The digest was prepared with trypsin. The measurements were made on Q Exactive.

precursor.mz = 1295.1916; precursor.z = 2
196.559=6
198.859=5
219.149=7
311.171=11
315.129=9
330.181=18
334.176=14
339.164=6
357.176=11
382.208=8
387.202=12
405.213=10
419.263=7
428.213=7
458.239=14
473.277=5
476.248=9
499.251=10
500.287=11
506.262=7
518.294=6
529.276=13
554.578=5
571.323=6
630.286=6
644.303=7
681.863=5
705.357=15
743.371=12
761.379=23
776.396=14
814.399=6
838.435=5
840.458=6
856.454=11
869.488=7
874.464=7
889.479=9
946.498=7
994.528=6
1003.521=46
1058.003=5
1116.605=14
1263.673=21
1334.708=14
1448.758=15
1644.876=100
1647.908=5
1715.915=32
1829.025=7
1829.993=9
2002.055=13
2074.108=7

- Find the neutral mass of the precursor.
  Evaluating 2 × (m/z − 1.00728) gives 2588.369 Da.

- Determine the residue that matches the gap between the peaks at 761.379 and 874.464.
  The peaks are 113.085 apart, matching leucine or isoleucine (L/I) with residue mass 113.084.

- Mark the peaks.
  y16 1644.876, y10 1003.521, y17 1715.915, b8 761.379, y12 1263.673, b3-H2O 330.181, y14 1448.758, y6 705.357, y13 1334.708, internal SFV 334.176, y7 776.396, y11 1116.605, internal PVNAF 529.276, b8-H2O 743.371, internal QEV 357.176, b5-H2O 500.287, internal PVN 311.171, b9-H2O 856.454, internal SFVA 405.213, y8 889.479, internal AAGD 315.129, internal APVN 382.208, b9 874.464, y9 946.498, internal AQEV 428.213, y4 506.262, b5 518.294, b6-H2O 571.323, internal QEV-H2O 339.164

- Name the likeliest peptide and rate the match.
  LSFVAAGDLAPVNAFIGGLAAQEVMK (99%)

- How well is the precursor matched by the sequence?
  The calculated m/z is 1295.1909, so the error is +0.5 ppm.

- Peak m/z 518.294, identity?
  m/z 518.294 represents b5, namely the first 5 residues (LSFVA), charge 1+.